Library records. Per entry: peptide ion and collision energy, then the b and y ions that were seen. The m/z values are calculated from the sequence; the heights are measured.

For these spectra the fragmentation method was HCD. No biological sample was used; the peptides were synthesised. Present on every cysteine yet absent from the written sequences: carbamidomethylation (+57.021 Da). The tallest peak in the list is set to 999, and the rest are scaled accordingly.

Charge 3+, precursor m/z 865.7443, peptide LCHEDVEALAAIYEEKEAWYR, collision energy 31
mz:175.119 ab:190 y1
mz:274.122 ab:160 b2
mz:338.182 ab:160 y2
mz:411.181 ab:320 b3
mz:426.722 ab:90 y6^2
mz:442.184 ab:40 b7^2
mz:477.703 ab:370 b8^2
mz:491.243 ab:90 y7^2
mz:524.262 ab:160 y3
mz:534.245 ab:330 b9^2
mz:540.224 ab:160 b4
mz:555.764 ab:120 y8^2
mz:569.763 ab:380 b10^2
mz:595.299 ab:390 y4
mz:605.282 ab:190 b11^2
mz:637.296 ab:420 y9^2
mz:655.250 ab:190 b5
mz:661.824 ab:10 b12^2
mz:693.838 ab:170 y10^2
mz:724.341 ab:490 y5
mz:729.357 ab:190 y11^2
mz:754.319 ab:180 b6
mz:764.875 ab:130 y12^2
mz:821.417 ab:80 y13^2
mz:852.436 ab:430 y6
mz:856.936 ab:140 y14^2
mz:883.361 ab:200 b7
mz:921.457 ab:120 y15^2
mz:936.446 ab:180 b16^2
mz:954.399 ab:659 b8
mz:970.991 ab:70 y16^2
mz:981.479 ab:490 y7
mz:1028.505 ab:210 y17^2
mz:1036.486 ab:20 b18^2
mz:1067.483 ab:210 b9
mz:1093.026 ab:190 y18^2
mz:1110.521 ab:629 y8
mz:1138.520 ab:260 b10
mz:1161.556 ab:320 y19^2
mz:1209.557 ab:360 b11
mz:1273.585 ab:999 y9
mz:1322.641 ab:80 b12
mz:1386.669 ab:260 y10
mz:1457.706 ab:190 y11
mz:1528.743 ab:130 y12
mz:1641.827 ab:20 y13

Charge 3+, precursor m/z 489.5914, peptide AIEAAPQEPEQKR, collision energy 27
mz:175.119 ab:20 y1
mz:185.128 ab:240 b2
mz:314.171 ab:50 b3
mz:329.188 ab:30 y5^2
mz:385.208 ab:30 b4
mz:431.272 ab:10 y3
mz:457.738 ab:20 y7^2
mz:506.265 ab:999 y8^2
mz:541.783 ab:230 y9^2
mz:577.302 ab:190 y10^2
mz:641.823 ab:539 y11^2
mz:657.368 ab:140 y5
mz:786.410 ab:50 y6
mz:914.469 ab:20 y7
mz:1011.522 ab:60 y8

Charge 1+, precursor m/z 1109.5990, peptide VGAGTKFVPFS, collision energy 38
mz:157.097 ab:288 b2
mz:228.134 ab:152 b3
mz:253.118 ab:85 y2
mz:285.156 ab:254 b4
mz:350.171 ab:271 y3
mz:386.203 ab:288 b5
mz:449.239 ab:51 y4
mz:514.298 ab:406 b6
mz:661.367 ab:999 b7
mz:760.435 ab:254 b8

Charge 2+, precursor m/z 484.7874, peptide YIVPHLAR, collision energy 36
mz:175.119 ab:110 y1
mz:246.156 ab:50 y2
mz:248.653 ab:270 y4^2
mz:277.155 ab:400 b2
mz:297.180 ab:290 y5^2
mz:346.714 ab:20 y6^2
mz:359.240 ab:140 y3
mz:496.299 ab:160 y4
mz:593.352 ab:999 y5
mz:692.420 ab:300 y6
mz:805.504 ab:40 y7

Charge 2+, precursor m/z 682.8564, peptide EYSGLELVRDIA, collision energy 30
mz:203.139 ab:20 y2
mz:293.113 ab:240 b2
mz:380.145 ab:50 b3
mz:437.167 ab:50 b4
mz:474.267 ab:430 y4
mz:550.251 ab:80 b5
mz:573.336 ab:410 y5
mz:581.791 ab:30 b10^2
mz:679.293 ab:40 b6
mz:686.420 ab:639 y6
mz:792.377 ab:20 b7
mz:815.462 ab:999 y7
mz:928.546 ab:200 y8
mz:985.568 ab:410 y9
mz:1047.547 ab:30 b9
mz:1072.600 ab:889 y10
mz:1162.574 ab:150 b10
mz:1235.663 ab:20 y11

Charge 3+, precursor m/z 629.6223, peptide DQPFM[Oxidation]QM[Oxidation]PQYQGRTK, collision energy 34
mz:147.113 ab:61 y1
mz:244.093 ab:540 b2
mz:248.160 ab:10 y2
mz:376.706 ab:41 y6^2
mz:404.262 ab:31 y3
mz:461.283 ab:285 y4
mz:489.262 ab:184 y8^2
mz:562.779 ab:41 y9^2
mz:589.342 ab:275 y5
mz:626.809 ab:31 y10^2
mz:700.326 ab:112 y11^2
mz:752.405 ab:387 y6
mz:773.861 ab:122 y12^2
mz:822.387 ab:347 y13^2
mz:880.464 ab:82 y7
mz:977.516 ab:999 y8
mz:1124.552 ab:82 y9
mz:1252.610 ab:51 y10

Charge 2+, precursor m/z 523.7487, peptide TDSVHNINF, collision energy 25
mz:166.086 ab:891 y1
mz:217.082 ab:538 b2
mz:280.129 ab:553 y2
mz:304.114 ab:46 b3
mz:327.646 ab:46 b6^2
mz:384.188 ab:123 b7^2
mz:441.209 ab:446 b8^2
mz:540.241 ab:108 b5
mz:644.315 ab:92 y5
mz:654.284 ab:323 b6
mz:743.383 ab:46 y6
mz:767.368 ab:922 b7
mz:830.416 ab:446 y7
mz:881.411 ab:999 b8
mz:945.442 ab:92 y8

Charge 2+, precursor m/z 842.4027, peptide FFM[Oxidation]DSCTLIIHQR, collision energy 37
mz:175.119 ab:859 y1
mz:295.144 ab:240 b2
mz:303.178 ab:240 y2
mz:440.236 ab:999 y3
mz:553.320 ab:889 y4
mz:666.405 ab:460 y5
mz:779.489 ab:210 y6
mz:880.536 ab:569 y7
mz:1040.567 ab:470 y8
mz:1127.599 ab:500 y9
mz:1242.626 ab:779 y10

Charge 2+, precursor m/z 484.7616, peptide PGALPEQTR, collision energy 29
mz:155.081 ab:140 b2
mz:175.119 ab:20 y1
mz:226.119 ab:569 b3
mz:315.664 ab:30 y5^2
mz:339.203 ab:150 b4
mz:372.206 ab:10 y6^2
mz:404.225 ab:30 y3
mz:533.268 ab:20 y4
mz:630.321 ab:999 y5
mz:743.405 ab:110 y6
mz:814.442 ab:120 y7
mz:871.463 ab:300 y8

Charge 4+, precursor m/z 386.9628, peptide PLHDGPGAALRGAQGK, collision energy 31
mz:147.113 ab:190 y1
mz:174.605 ab:100 b3^2
mz:204.134 ab:240 y2
mz:211.144 ab:10 b2
mz:232.119 ab:290 b4^2
mz:260.629 ab:240 b5^2
mz:308.680 ab:10 y6^2
mz:309.156 ab:40 b6^2
mz:332.193 ab:30 y3
mz:337.666 ab:50 b7^2
mz:342.533 ab:250 y11^3
mz:348.203 ab:140 b3
mz:365.222 ab:90 y7^2
mz:373.185 ab:30 b8^2
mz:400.741 ab:250 y8^2
mz:403.230 ab:20 y4
mz:436.259 ab:250 y9^2
mz:445.569 ab:170 y14^3
mz:460.251 ab:60 y5
mz:463.230 ab:40 b4
mz:464.770 ab:999 y10^2
mz:483.264 ab:40 y15^3
mz:513.296 ab:270 y11^2
mz:520.251 ab:300 b5
mz:541.807 ab:150 y12^2
mz:599.320 ab:190 y13^2
mz:607.325 ab:40 b13^2
mz:616.353 ab:70 y6
mz:667.850 ab:10 y14^2
mz:674.326 ab:60 b7
mz:729.437 ab:70 y7
mz:745.363 ab:30 b8
mz:800.474 ab:180 y8
mz:871.511 ab:60 y9
mz:928.532 ab:110 y10

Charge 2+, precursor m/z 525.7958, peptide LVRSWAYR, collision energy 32
mz:175.119 ab:999 y1
mz:213.160 ab:190 b2
mz:298.153 ab:40 y4^2
mz:338.182 ab:60 y2
mz:369.261 ab:130 b3
mz:409.219 ab:80 y3
mz:419.720 ab:180 y6^2
mz:456.293 ab:30 b4
mz:595.299 ab:180 y4
mz:642.372 ab:120 b5
mz:682.331 ab:579 y5
mz:713.409 ab:599 b6
mz:838.432 ab:40 y6
mz:876.473 ab:450 b7

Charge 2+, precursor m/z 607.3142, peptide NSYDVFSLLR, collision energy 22
mz:175.119 ab:110 y1
mz:202.082 ab:719 b2
mz:288.203 ab:120 y2
mz:365.146 ab:360 b3
mz:401.287 ab:90 y3
mz:480.173 ab:300 b4
mz:488.319 ab:390 y4
mz:506.777 ab:150 y8^2
mz:550.293 ab:100 y9^2
mz:579.241 ab:250 b5
mz:635.388 ab:999 y5
mz:726.309 ab:60 b6
mz:734.456 ab:350 y6
mz:813.341 ab:20 b7
mz:849.483 ab:869 y7
mz:926.425 ab:20 b8
mz:1012.546 ab:769 y8
mz:1039.510 ab:20 b9
mz:1099.578 ab:50 y9

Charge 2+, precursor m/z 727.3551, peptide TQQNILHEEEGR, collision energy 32
mz:175.119 ab:60 y1
mz:230.114 ab:500 b2
mz:232.140 ab:240 y2
mz:358.172 ab:130 b3
mz:361.183 ab:160 y3
mz:378.667 ab:50 y6^2
mz:435.209 ab:40 y7^2
mz:472.215 ab:260 b4
mz:490.226 ab:210 y4
mz:491.751 ab:10 y8^2
mz:548.773 ab:60 y9^2
mz:585.299 ab:170 b5
mz:612.802 ab:160 y10^2
mz:619.268 ab:370 y5
mz:676.831 ab:50 y11^2
mz:698.383 ab:40 b6
mz:756.327 ab:979 y6
mz:835.442 ab:60 b7
mz:869.411 ab:999 y7
mz:964.485 ab:60 b8
mz:982.495 ab:260 y8
mz:1093.527 ab:40 b9
mz:1096.538 ab:460 y9
mz:1222.570 ab:40 b10
mz:1224.597 ab:400 y10

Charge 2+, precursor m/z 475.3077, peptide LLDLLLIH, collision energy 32
mz:156.077 ab:729 y1
mz:227.175 ab:370 b2
mz:269.161 ab:430 y2
mz:342.202 ab:999 b3
mz:382.245 ab:180 y3
mz:455.286 ab:619 b4
mz:495.329 ab:150 y4
mz:568.370 ab:230 b5
mz:608.413 ab:110 y5
mz:723.440 ab:470 y6
mz:836.524 ab:130 y7